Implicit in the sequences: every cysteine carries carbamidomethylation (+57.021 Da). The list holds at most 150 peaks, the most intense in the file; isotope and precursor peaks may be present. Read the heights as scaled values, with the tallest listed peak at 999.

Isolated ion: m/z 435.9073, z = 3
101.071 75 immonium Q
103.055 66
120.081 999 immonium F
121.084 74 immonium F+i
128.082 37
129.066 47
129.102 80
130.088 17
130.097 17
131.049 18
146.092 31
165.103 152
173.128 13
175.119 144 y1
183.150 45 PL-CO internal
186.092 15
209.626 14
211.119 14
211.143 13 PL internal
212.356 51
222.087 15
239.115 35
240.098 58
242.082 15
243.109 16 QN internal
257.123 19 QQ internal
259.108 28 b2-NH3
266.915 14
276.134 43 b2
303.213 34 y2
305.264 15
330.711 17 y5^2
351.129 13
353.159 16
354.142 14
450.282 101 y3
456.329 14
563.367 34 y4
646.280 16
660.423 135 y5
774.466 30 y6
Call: FQQQNPLFKR - 99%
PTMs: none
Precursor mass error: +0.9 ppm
Bonds covered: 7 of 9
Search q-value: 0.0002
Species: Cupriavidus necator
Observed mass: 1304.700 Da
Residues the ladder does not order: F1-Q2

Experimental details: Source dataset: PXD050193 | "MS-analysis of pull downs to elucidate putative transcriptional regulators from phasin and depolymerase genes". The sample was taken from Cupriavidus necator H16. Sample details: strain: Re2058/pCB113 (derived from H16); material: promoter pull-down eluate from crude protein extract; medium: mineral salts medium with canola oil and urea; treatment: promoter DNA pull-down. Enzyme: trypsin. The data come from Q Exactive HF. The peak lists were processed by MaxQuant, which moves fragments of known charge to their 1+ m/z.